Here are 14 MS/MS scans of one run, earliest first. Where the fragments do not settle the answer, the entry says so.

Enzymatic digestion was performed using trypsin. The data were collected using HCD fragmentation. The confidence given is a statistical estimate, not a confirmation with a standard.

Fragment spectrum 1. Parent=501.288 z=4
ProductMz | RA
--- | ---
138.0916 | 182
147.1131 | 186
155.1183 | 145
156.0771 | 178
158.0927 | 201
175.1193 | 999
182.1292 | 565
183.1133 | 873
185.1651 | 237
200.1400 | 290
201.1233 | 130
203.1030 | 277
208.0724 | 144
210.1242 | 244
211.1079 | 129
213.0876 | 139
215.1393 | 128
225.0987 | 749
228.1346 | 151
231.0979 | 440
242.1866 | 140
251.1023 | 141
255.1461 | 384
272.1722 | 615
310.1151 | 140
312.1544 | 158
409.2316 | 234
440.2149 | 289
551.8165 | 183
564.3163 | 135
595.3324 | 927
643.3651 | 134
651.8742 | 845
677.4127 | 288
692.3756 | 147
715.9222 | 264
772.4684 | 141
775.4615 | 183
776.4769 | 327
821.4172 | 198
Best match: QVTELKLSGNRGPLVHPR via the M+1 peak
Confidence: 99%
Close rivals: -
Residues the ladder does not order: Q1-V2, T3-E4, G9-R11, G12-V15
Fragment assignments:
158.0927: y1-NH3
175.1193: y1
183.1133: internal VT-H2O
200.1400: a2
201.1233: internal VT
203.1030: internal TE-CO
210.1242: b2-H2O
211.1079: b2-NH3
213.0876: internal TE-H2O
228.1346: b2
231.0979: internal TE
242.1866: internal LK
255.1461: y2-NH3
272.1722: y2
312.1544: b3-NH3
409.2316: y3
440.2149: b4-H2O
551.8165: y10++
595.3324: y11++
643.3651: y12-NH3++
651.8742: y12++
715.9222: y13++
772.4684: y14++
775.4615: y7

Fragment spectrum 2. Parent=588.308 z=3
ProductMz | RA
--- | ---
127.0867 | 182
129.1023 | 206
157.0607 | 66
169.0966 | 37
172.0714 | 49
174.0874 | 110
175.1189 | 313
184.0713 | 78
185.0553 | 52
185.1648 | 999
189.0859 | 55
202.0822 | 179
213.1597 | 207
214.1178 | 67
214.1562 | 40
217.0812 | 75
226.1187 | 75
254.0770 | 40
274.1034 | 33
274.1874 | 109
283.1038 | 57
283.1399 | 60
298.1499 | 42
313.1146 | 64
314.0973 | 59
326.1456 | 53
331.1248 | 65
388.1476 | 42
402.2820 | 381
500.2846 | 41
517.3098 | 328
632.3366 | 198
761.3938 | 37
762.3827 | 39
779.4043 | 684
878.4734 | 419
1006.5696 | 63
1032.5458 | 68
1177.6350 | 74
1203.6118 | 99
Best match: unassigned

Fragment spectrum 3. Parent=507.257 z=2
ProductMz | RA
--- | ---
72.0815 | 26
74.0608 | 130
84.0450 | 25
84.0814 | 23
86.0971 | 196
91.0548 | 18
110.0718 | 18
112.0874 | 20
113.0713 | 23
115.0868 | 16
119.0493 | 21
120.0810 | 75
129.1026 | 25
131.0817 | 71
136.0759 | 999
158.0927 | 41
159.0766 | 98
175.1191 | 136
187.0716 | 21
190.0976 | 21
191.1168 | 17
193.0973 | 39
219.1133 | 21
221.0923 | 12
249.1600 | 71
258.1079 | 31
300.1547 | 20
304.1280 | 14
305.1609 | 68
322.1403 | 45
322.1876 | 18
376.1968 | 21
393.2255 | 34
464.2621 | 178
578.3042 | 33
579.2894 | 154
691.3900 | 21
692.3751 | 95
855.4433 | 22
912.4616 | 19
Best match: TGYIN[+0.9840]AAFR
Confidence: 99%
Close rivals: -
Residues the ladder does not order: none
Fragment assignments:
74.0608: a1
86.0971: L/I immonium
112.0874: R-NH3 immonium
120.0810: F immonium
131.0817: a2
136.0759: Y immonium
158.0927: y1-NH3
159.0766: b2
175.1191: y1
187.0716: internal N[+0.9840]A
191.1168: internal AF-CO
193.0973: internal GY-CO
219.1133: internal AF
221.0923: internal GY
258.1079: internal N[+0.9840]AA
300.1547: internal IN[+0.9840]A
304.1280: b3-H2O
305.1609: y2-NH3
322.1403: b3
322.1876: y2
376.1968: y3-NH3
393.2255: y3
464.2621: y4
579.2894: y5
692.3751: y6
855.4433: y7
912.4616: y8

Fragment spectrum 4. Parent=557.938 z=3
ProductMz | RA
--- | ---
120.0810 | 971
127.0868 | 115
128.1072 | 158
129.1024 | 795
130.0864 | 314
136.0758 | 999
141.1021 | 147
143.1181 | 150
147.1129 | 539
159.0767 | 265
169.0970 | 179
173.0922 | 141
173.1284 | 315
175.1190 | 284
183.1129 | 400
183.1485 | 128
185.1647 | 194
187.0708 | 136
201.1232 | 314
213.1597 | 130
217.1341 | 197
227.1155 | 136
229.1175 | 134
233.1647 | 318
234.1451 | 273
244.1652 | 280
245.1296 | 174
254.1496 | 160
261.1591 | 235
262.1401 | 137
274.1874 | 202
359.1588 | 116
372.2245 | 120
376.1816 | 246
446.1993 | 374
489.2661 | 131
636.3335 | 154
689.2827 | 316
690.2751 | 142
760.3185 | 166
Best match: SSRN[+0.9840]NEAYLFINDK
Confidence: 80%
Close rivals: SSRNN[+0.9840]EAYLFINDK 20%
Same sequence; the site is what is uncertain.
Fragment assignments, taking the likeliest candidate:
120.0810: F immonium
129.1024: y1-H2O
130.0864: y1-NH3
136.0758: Y immonium
147.1129: y1
233.1647: internal LF-CO
261.1591: internal LF
262.1401: y2
359.1588: y3-NH3
376.1816: y3
446.1993: b4
489.2661: y4
636.3335: y5
689.2827: b6
760.3185: b7

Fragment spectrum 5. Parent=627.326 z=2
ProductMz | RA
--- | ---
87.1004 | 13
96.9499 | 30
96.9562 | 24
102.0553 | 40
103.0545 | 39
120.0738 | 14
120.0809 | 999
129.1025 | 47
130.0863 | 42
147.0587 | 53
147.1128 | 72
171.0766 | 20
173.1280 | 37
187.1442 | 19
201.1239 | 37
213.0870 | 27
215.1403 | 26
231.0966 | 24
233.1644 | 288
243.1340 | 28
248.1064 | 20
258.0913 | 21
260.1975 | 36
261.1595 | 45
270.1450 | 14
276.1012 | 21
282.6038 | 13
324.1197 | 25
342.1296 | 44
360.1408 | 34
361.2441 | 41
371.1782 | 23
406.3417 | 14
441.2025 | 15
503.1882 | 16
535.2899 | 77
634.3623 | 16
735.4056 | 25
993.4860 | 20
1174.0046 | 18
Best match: FLEETVC[+71.0371]TLK
Confidence: 90%
Close rivals: -
Residues the ladder does not order: F1-L2
Fragment assignments:
102.0553: E immonium
120.0809: F immonium
129.1025: y1-H2O
130.0863: y1-NH3
147.1128: y1
173.1280: internal TV-CO
187.1442: internal TL-CO
201.1239: internal TV
213.0870: internal ET-H2O
215.1403: internal TL
231.0966: internal ET
233.1644: a2
243.1340: internal LE
248.1064: internal C[+71.0371]T-CO
258.0913: internal C[+71.0371]T-H2O
260.1975: y2
261.1595: b2
276.1012: internal C[+71.0371]T
342.1296: internal EET-H2O
360.1408: internal EET
361.2441: y3
535.2899: y4
634.3623: y5
735.4056: y6
993.4860: y8

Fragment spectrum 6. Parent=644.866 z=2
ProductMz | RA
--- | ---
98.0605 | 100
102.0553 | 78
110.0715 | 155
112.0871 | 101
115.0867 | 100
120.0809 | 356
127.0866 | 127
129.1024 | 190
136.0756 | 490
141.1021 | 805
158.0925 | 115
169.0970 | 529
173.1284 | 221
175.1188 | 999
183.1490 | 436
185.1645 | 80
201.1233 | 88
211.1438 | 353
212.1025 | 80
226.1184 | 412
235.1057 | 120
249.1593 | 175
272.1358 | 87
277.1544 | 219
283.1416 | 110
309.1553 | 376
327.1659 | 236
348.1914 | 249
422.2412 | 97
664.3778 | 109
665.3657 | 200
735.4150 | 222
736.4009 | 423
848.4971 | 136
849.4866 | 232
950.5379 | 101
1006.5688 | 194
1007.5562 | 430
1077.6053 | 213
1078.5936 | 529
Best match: LPAGTIAYLVN[+0.9840]R
Confidence: 90%
Close rivals: -
Residues the ladder does not order: L1-P2, Y8-N11
Fragment assignments:
112.0871: R-NH3 immonium
136.0756: Y immonium
141.1021: internal PA-CO
158.0925: y1-NH3
169.0970: internal PA
175.1188: y1
183.1490: a2
211.1438: b2
226.1184: internal PAG
249.1593: internal YL-CO
272.1358: y2-H2O
277.1544: internal YL
327.1659: internal PAGT
348.1914: internal IAY
422.2412: b5-H2O
665.3657: y5
736.4009: y6
849.4866: y7
950.5379: y8
1007.5562: y9
1078.5936: y10

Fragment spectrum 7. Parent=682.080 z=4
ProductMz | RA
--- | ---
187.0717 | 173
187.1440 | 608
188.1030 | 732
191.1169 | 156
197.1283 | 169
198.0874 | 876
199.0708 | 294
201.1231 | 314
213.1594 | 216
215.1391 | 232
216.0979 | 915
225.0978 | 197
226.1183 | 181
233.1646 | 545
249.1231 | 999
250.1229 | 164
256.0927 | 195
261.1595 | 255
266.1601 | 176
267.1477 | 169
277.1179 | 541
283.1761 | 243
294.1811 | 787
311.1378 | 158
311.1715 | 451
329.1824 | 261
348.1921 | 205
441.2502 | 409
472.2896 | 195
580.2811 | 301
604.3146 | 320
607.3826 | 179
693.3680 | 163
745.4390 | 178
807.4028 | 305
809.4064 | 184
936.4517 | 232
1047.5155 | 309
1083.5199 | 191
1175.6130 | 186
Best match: NTIFESGTDAAFASHKTNEVYFFK via the M+1 peak
Confidence: 90%
Close rivals: -
Residues the ladder does not order: N1-T2, F4-A11, F12-H15, T17-V20, F23-K24
Fragment assignments:
187.0717: internal DA
187.1440: internal TI-CO
188.1030: a2
197.1283: internal TI-H2O
198.0874: b2-H2O
199.0708: b2-NH3
215.1391: internal TI
216.0979: b2
225.0978: internal SH
233.1646: internal IF-CO
249.1231: internal FE-CO
261.1595: internal IF
266.1601: internal HK
277.1179: internal FE
294.1811: y2
311.1378: internal YF
311.1715: b3-H2O
329.1824: b3
441.2502: y3
604.3146: y4
809.4064: y13++
1047.5155: y8
1175.6130: y9

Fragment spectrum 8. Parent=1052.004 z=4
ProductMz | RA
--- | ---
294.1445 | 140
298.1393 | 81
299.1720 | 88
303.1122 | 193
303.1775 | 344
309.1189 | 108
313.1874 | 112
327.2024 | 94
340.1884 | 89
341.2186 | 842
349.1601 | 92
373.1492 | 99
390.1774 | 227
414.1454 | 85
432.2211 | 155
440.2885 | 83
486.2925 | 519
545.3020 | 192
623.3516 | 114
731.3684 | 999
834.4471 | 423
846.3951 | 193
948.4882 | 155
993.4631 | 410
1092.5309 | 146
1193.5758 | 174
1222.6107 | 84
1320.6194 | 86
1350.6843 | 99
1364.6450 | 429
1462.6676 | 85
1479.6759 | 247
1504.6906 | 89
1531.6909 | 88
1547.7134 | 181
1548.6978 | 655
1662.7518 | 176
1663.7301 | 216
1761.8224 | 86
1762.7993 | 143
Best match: FNQC[+57.0215]QLDTINALEPDHRVESEAGLTETWNPNHPELK via the M+2 peak
Confidence: 60%
Close rivals: -
Fragment assignments:
299.1720: internal INA
303.1775: y5-H2O++
340.1884: internal LEP
349.1601: internal PNH
373.1492: b3-NH3
390.1774: b3
486.2925: y4
623.3516: y5
834.4471: y7
948.4882: y8
1222.6107: y21++
1547.7134: b13

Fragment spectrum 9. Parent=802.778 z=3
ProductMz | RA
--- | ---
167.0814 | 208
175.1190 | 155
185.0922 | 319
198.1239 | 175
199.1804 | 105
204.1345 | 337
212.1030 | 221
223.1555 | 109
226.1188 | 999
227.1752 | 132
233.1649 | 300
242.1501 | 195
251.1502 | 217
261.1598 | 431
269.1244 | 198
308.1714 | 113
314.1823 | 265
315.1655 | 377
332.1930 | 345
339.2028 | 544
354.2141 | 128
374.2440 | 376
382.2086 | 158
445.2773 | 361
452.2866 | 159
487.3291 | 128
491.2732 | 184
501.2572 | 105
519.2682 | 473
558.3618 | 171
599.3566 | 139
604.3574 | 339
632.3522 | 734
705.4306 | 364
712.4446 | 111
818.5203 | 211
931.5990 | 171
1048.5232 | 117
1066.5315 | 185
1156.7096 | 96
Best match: PNGLHLPSYSPSPQLIFIIQGK
Confidence: 99%
Close rivals: -
Cleavage: one end was not made by the enzyme; Residues the ladder does not order: P1-N2, P7-S10, P11-S12, P13-Q14, G21-K22
Fragment assignments:
167.0814: internal PS-H2O
185.0922: internal PS
198.1239: internal PQ-CO
199.1804: internal LI-CO
204.1345: y2
212.1030: b2
223.1555: internal LH-CO
226.1188: internal PQ
227.1752: internal LI
233.1649: internal IF-CO
242.1501: internal QL
251.1502: internal LH
261.1598: internal IF
269.1244: b3
308.1714: internal GLH
314.1823: y3-H2O
315.1655: y3-NH3
332.1930: y3
339.2028: internal PQL
354.2141: a4
374.2440: internal LIF
382.2086: b4
445.2773: y4
452.2866: internal PQLI
487.3291: internal LIFI
491.2732: a5
501.2572: b5-H2O
519.2682: b5
558.3618: y5
599.3566: internal PQLIF
604.3574: a6
632.3522: b6
705.4306: y6
712.4446: internal PQLIFI
818.5203: y7
931.5990: y8
1048.5232: b10-H2O
1066.5315: b10
1156.7096: y10

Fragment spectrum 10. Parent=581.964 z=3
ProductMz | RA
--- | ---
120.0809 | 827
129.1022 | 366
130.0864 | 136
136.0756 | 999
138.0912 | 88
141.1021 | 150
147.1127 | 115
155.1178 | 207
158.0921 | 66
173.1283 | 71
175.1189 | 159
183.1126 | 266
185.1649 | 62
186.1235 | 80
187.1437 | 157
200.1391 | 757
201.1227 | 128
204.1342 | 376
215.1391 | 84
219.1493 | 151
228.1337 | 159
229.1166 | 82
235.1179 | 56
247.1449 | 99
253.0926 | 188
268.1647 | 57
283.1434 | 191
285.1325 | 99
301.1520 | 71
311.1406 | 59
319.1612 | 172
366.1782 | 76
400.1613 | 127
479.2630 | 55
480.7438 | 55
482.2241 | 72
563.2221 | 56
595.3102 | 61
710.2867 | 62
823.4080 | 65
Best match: NLVFYFHDILYN[+0.9840]GK
Confidence: 99%
Close rivals: -
Residues the ladder does not order: N1-L2, V3-F6, H7-I9
Fragment assignments:
120.0809: F immonium
129.1022: y1-H2O
130.0864: y1-NH3
136.0756: Y immonium
147.1127: y1
186.1235: y2-H2O
200.1391: a2
201.1227: internal DI-CO
204.1342: y2
219.1493: internal VF-CO
228.1337: b2
229.1166: internal DI
247.1449: internal VF
253.0926: internal HD
283.1434: internal FY-CO
285.1325: internal FH
301.1520: y3-H2O
311.1406: internal FY
319.1612: y3
366.1782: internal HDI
400.1613: internal FHD
479.2630: internal HDIL
480.7438: y8++
482.2241: y4
563.2221: internal YFHD
595.3102: y5

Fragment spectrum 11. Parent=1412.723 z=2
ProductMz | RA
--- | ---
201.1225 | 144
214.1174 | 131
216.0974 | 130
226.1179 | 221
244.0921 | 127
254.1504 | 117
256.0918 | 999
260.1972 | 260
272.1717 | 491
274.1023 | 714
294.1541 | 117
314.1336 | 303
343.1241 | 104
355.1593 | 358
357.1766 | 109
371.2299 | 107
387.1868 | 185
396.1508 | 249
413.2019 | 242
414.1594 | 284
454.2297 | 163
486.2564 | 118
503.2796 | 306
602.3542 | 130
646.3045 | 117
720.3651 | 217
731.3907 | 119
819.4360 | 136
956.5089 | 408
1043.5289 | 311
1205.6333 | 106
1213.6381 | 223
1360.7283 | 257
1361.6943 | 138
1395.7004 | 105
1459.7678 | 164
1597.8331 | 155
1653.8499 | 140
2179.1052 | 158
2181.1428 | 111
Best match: DSAISATP[+15.9949]AEVLGHVFGLSPQEVNELK
Confidence: 65%
Close rivals: -
Fragment assignments:
201.1225: internal IS
214.1174: internal VN
216.0974: internal NE-CO
226.1179: internal PQ
244.0921: internal NE
256.0918: b3-H2O
260.1972: y2
274.1023: b3
294.1541: internal GHV
314.1336: internal P[+15.9949]AE
355.1593: internal PQE
357.1766: internal QEV
371.2299: y3-H2O
387.1868: b4
413.2019: internal P[+15.9949]AEV
454.2297: internal PQEV
486.2564: y4-NH3
503.2796: y4
602.3542: y5
646.3045: b7
731.3907: y6
956.5089: y8
1043.5289: y9
1213.6381: y11
1360.7283: y12
1459.7678: y13
1653.8499: y15
2179.1052: y20

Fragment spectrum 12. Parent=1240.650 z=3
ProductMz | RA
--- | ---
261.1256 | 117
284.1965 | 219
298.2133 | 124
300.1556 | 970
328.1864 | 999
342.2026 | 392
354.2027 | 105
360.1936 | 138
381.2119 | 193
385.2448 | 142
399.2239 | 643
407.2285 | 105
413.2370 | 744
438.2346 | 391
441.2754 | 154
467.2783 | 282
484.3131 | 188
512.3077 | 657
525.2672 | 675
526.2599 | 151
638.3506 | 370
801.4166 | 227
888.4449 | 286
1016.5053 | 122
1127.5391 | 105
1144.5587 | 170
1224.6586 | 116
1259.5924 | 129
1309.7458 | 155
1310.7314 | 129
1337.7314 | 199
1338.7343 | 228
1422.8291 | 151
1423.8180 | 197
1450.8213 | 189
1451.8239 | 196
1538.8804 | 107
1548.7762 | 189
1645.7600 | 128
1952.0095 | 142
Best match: VLDLAIPVNRPGQLQSFLLSGNQN[+0.9840]QQSYLSGFSK
Confidence: 85%
Close rivals: -
Residues the ladder does not order: V1-D3, I6-Q23, F32-K34
Fragment assignments:
298.2133: internal LAI
300.1556: internal DLA
328.1864: b3
342.2026: internal LDL
381.2119: y3
413.2370: internal LDLA
438.2346: y4
441.2754: b4
484.3131: a5
512.3077: b5
525.2672: y5
638.3506: y6
801.4166: y7
888.4449: y8
1016.5053: y9
1127.5391: y10-NH3
1144.5587: y10
1259.5924: y11

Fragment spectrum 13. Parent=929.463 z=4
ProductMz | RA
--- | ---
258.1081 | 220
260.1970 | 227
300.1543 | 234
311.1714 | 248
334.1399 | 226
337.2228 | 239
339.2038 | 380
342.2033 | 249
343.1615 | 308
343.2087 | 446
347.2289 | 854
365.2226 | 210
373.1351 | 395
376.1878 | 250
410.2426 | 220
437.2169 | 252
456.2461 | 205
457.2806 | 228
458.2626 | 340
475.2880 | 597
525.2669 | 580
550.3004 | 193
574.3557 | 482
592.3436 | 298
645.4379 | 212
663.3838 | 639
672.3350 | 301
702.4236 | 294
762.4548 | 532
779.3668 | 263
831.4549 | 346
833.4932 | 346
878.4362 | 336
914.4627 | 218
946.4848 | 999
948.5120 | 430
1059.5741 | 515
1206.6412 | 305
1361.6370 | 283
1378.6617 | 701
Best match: LLDLHAVADSNNDPQLADFIESEFLDEQVQSIK via the M+1 peak
Confidence: 98%
Close rivals: -
Residues the ladder does not order: L1-D3, L4-H5, S10-D13, P14-E23, I32-K33
Fragment assignments:
258.1081: internal EQ
260.1970: y2
300.1543: internal LAD
334.1399: internal ADF
339.2038: internal PQL
342.2033: b3
347.2289: y3
373.1351: internal DEQ
376.1878: internal DFI
410.2426: internal PQLA
437.2169: internal DLHA
457.2806: y4-H2O
458.2626: y4-NH3
475.2880: y4
525.2669: internal PQLAD
574.3557: y5
592.3436: b5
663.3838: b6
672.3350: internal PQLADF
702.4236: y6
762.4548: b7
831.4549: y7
833.4932: b8
946.4848: y8
948.5120: b9
1059.5741: y9
1206.6412: y10
1361.6370: b13-NH3
1378.6617: b13

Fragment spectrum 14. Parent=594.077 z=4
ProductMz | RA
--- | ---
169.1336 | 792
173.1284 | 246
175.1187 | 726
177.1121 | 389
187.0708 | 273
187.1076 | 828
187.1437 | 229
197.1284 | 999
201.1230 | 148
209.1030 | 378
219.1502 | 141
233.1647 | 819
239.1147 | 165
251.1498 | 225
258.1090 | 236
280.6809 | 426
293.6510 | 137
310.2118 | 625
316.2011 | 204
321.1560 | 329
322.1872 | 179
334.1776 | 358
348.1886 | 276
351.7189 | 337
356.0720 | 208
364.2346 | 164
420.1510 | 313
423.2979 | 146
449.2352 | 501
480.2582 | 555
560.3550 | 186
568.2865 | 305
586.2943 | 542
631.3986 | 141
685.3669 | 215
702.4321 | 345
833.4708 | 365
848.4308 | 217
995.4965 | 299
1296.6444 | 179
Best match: SVFLPVLLHAAMVFYVHTGSGK
Confidence: 90%
Close rivals: -
Cleavage: one end was not made by the enzyme; Residues the ladder does not order: S1-V2, L4-A10, A11-V13, G19-K22
Fragment assignments:
187.1076: b2
293.6510: y6++
310.2118: internal LPV
322.1872: internal LHA
334.1776: b3
348.1886: y4
364.2346: internal LLH
423.2979: internal LPVL
449.2352: y5
560.3550: internal PVLLH
568.2865: y6-H2O
586.2943: y6
631.3986: internal PVLLHA
685.3669: y7
848.4308: y8
995.4965: y9
1296.6444: y12